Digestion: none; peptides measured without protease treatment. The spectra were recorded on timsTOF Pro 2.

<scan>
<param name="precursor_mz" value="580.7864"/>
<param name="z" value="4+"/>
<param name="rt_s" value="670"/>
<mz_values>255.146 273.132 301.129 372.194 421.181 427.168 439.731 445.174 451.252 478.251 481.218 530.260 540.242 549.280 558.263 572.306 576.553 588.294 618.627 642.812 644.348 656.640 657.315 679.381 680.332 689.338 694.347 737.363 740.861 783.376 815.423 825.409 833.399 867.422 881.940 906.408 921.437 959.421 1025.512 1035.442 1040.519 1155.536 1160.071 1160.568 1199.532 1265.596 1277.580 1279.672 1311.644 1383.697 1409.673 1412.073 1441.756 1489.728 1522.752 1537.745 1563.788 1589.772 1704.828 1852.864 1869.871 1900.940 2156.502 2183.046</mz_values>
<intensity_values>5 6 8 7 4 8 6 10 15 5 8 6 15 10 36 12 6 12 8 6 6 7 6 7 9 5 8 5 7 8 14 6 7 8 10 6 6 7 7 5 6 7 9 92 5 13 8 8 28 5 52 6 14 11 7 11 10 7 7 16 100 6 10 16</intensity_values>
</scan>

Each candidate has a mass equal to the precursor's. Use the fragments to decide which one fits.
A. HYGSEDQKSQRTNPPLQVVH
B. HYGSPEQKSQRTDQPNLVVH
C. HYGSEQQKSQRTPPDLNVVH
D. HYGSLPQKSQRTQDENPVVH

Option D.

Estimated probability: 99%
Peak identities: 1869.87 -> b16 | 1160.57 -> parent^2+ | 1409.67 -> y12 | 558.26 -> b5 | 1852.86 -> b16-NH3 | 2183.05 -> y19 | 540.24 -> b5-H2O | 451.25 -> y4 | 1265.60 -> b11-NH3 | 588.29 -> y15^3+ | 1537.75 -> y13 | 881.94 -> y15^2+ | 445.17 -> b4 | 783.38 -> b7 | 427.17 -> b4-H2O | 301.13 -> b2 | 694.35 -> y6 | 833.40 -> y14^2+ | 372.19 -> int SQR | 273.13 -> a2 | 530.26 -> a5 | 255.15 -> y2 | 689.34 -> b18^3+ | 1383.70 -> b12